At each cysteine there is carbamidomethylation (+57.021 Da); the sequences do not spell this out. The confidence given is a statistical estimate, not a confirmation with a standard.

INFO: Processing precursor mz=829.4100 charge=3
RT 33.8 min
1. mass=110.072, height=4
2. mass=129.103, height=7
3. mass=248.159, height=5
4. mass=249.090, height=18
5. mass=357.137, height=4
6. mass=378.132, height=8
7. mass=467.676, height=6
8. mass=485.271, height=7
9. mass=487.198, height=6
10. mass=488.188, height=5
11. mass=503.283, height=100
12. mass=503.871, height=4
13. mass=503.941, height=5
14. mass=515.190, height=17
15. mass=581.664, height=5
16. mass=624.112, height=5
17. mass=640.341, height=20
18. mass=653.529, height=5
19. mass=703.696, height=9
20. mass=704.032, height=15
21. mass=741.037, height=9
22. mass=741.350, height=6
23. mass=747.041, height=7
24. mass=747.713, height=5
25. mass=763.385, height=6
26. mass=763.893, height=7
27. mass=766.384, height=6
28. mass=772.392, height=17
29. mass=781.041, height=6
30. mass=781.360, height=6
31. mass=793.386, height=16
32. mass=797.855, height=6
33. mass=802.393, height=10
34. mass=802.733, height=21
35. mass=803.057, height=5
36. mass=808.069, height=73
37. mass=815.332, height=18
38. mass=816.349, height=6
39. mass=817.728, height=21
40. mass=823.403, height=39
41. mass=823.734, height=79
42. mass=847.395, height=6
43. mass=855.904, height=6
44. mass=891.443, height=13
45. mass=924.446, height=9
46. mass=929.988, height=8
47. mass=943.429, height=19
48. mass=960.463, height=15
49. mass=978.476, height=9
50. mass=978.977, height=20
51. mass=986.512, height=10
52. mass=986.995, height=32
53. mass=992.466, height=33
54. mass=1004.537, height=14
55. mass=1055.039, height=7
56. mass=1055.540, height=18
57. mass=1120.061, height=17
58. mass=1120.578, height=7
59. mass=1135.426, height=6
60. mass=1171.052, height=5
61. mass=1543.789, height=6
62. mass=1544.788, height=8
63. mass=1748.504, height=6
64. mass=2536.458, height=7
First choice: M[Oxidation]TEHNSVKPWQQLNHHPGTTK
How sure: firm, 99%
Chemical formula: C107H164N34O33S | Calculated mass: 2485.1921 Da | Share of listed intensity explained: 61% | Bonds covered: 9 of 20 | From protein: Probable tubulin polyglutamylase TTLL2 (TTLL2, Q9BWV7) | Taxon: Homo sapiens
Annotated peaks: 110.072: immonium H; 129.103: y1-H2O; 248.159: y2; 249.090: b2; 378.132: b3; 485.271: y5-H2O; 487.198: a4; 503.283: y5; 515.190: b4; 640.341: y6; 703.696: y18^3; 704.032: y18^3 M+1; 763.385: y13-H2O^2; 763.893: y13-H2O^2 M+1; 772.392: y13^2; 808.069: prec-CH4SO^3; 815.332: b7; 823.403: prec-H2O^3; 823.734: prec-NH3^3; 891.443: y8; 943.429: b8; 986.512: y17^2; 992.466: b16^2; 1055.039: y18^2; 1543.789: y13; 1544.788: y13 M+1

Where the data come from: Species sampled: Homo sapiens. The protease used was trypsin. Fragmentation type: HCD.